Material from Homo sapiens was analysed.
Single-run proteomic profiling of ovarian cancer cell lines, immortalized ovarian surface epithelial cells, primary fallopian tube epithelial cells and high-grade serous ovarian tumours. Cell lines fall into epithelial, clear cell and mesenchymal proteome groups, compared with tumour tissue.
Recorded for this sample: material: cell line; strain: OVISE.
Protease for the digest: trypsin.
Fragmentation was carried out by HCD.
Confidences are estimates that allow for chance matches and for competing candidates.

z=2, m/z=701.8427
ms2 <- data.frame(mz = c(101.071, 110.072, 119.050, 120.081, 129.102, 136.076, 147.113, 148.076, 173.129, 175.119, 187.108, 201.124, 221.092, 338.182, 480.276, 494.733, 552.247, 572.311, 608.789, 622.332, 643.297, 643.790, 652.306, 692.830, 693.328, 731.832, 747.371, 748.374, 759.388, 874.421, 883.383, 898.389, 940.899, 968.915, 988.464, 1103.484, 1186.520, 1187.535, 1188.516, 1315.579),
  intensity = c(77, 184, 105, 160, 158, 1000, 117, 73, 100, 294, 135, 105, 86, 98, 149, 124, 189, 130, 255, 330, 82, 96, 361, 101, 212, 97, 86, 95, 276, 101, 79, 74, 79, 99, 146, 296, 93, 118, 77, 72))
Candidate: VSIDNDHGNLYR
Certainty: almost certain
Modified residues: none | Mass error: +5.1 ppm | Protein: Ral guanine nucleotide dissociation stimulator-like 3 (RGL3, Q3MIN7) | Organism: Homo sapiens | Measured neutral mass: 1401.671 Da
Assignments: 110.072: imm. H | 136.076: imm. Y | 173.129: SI-CO internal | 175.119: y1 | 187.108: b2 | 201.124: SI internal | 338.182: y2 | 494.733: y8^2+ | 552.247: y9^2+ | 608.789: y10^2+ | 622.332: y5 | 643.297: y11-H2O^2+ | 643.790: y11-NH3^2+ | 652.306: y11^2+ | 692.830: precursor-H2O^2+ | 693.328: precursor-NH3^2+ | 759.388: y6 | 874.421: y7 | 988.464: y8 | 1103.484: y9